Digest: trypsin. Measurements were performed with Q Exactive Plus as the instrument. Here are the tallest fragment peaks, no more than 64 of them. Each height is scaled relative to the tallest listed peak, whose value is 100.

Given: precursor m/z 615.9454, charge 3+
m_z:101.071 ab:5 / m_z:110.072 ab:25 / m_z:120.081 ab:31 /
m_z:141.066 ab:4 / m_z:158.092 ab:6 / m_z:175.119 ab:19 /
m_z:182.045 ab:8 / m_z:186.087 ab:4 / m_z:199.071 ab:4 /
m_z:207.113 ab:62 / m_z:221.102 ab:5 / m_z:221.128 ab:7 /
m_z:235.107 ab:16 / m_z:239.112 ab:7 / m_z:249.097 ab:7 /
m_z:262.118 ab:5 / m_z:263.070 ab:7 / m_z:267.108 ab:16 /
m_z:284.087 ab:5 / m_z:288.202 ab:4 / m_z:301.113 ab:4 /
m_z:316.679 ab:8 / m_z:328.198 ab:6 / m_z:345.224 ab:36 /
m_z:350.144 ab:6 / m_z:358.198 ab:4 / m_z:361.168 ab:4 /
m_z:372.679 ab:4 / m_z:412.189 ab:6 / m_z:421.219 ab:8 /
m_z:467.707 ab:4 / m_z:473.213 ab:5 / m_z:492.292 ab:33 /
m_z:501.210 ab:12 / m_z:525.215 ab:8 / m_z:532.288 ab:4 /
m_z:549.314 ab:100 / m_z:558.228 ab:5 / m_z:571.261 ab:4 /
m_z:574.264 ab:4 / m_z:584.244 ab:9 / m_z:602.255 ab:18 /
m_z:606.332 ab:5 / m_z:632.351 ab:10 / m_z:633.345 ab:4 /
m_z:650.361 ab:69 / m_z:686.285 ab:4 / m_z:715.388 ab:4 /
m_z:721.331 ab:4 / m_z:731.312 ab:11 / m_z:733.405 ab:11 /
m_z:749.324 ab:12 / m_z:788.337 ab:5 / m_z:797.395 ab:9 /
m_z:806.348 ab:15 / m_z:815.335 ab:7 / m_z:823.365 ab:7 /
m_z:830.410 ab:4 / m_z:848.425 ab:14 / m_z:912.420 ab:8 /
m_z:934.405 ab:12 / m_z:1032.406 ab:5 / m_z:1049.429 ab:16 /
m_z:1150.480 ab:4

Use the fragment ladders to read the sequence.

Precursor at m/z 615.9454 and 3+, hence neutral mass 1844.814 Da.

From a start of water plus a proton (19.018), the y ions read from the C-terminal end:
y1 175.119: +156.101 = R
y2 288.202: +113.083 = L/I
y3 345.224: +57.022 = G
y4 492.292: +147.068 = F
y5 549.314: +57.022 = G
y6 650.361: +101.047 = T
y7 797.395: +147.034 = M(+15.99)
y8 912.420: +115.025 = D
How far from the last y ion to MH+? 933.40 = a stretch that the mass alone does not identify

For the b series, read from the N-terminus and start from a proton (1.007):
b2 235.107: +234.100 = a gap that fits A + Y, or F + S, or H + P (order open)
b4 501.210: +266.103 = a gap that fits E + H (order open)
b5 602.255: +101.045 = T
b6 749.324: +147.069 = F
b7 806.348: +57.024 = G
b8 934.405: +128.057 = Q
b9 1049.429: +115.024 = D

Putting the steps together: <gap 234.100><gap 266.103>TFGQDM(+15.99)TGFGLR. This is not a full sequence. I and L are not distinguished.

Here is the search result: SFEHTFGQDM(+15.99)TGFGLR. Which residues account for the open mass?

The gap of 234.100 is SF, calculated 234.100.
The gap of 266.103 is EH, calculated 266.102.
Calculated mass 1844.815 Da; observed 1844.814 Da.

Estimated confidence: near certain
Annotation: y1 +R at 175.12 | y2 +L at 288.20 | y3 +G at 345.22 | y4 +F at 492.29 | y5 +G at 549.31 | y6 +T at 650.36 | y7 +M(+15.99) at 797.40 | y8 +D at 912.42 | b2 +SF at 235.11 | b4 +EH at 501.21 | b5 +T at 602.26 | b6 +F at 749.32 | b7 +G at 806.35 | b8 +Q at 934.41 | b8^2 at 467.71 | b9 +D at 1049.43 | b9^2 at 525.22 | y1-17 at 158.09 | y3-17 at 328.20 | y5-17 at 532.29 | y6-18 at 632.35 | y6-18^2 at 316.68 | y8-64 at 848.43 | b5-18 at 584.24 | b6-18 at 731.31 | b7-18 at 788.34 | b9-17 at 1032.41 | a2 at 207.11 | a4 at 473.21 | a5 at 574.26 | a6 at 721.33 | internal GQ at 186.09 | internal HT-18 at 221.10 | internal HT at 239.11 | internal EH-18 at 249.10 | internal GFG at 262.12 | internal DM(+15.99) at 263.07 | internal EH at 267.11 | internal GQD at 301.11 | Q immonium at 101.07 | H immonium at 110.07 | F immonium at 120.08